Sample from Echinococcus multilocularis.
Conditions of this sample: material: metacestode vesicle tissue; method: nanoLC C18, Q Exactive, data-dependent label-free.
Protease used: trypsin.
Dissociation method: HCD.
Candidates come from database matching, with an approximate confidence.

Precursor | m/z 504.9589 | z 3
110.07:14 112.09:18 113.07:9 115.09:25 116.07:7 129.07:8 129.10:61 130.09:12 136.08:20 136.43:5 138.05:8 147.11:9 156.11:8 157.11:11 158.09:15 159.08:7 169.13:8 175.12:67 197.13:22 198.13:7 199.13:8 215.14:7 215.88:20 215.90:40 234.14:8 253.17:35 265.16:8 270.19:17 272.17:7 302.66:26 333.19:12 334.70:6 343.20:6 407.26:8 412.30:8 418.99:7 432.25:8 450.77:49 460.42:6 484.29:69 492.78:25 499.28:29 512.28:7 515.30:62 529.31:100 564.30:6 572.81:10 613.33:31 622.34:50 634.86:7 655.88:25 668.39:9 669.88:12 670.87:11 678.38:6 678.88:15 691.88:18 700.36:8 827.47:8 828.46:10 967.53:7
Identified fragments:
  112.09 immonium R-NH3
  157.11 y1-H2O
  158.09 y1-NH3
  159.08 int(SA)
  169.13 int(PV-CO)
  175.12 y1
  197.13 int(PV)
  253.17 b2-NH3
  265.16 y5++
  270.19 b2
  333.19 y3
  334.70 y6-NH3++
  343.20 y6++
  407.26 y7++
  432.25 y4
  450.77 y8++
  484.29 b4
  492.78 b8++
  499.28 precursor-NH3+++
  512.28 y5-NH3
  515.30 y9++
  529.31 y5
  564.30 y10-NH3++
  572.81 y10++
  613.33 b5
  622.34 y11++
  668.39 y6-NH3
  669.88 b12++
  691.88 y12-NH3++
  700.36 b6
  828.46 b7
  967.53 b8-NH3
Candidates, best first:
#1 IRVDESKRPVSAR - 99%
Mods: none | Precursor mass error: +1.1 ppm | Explained intensity: 65% | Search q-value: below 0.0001 | Source protein: Alpha tocopherol transfer protein (EmuJ_000757800, U6HVU4) | Protein's organism: Echinococcus multilocularis | Neutral mass: 1511.855 Da | Order not fixed by the main ion series: I1-R2, S11-A12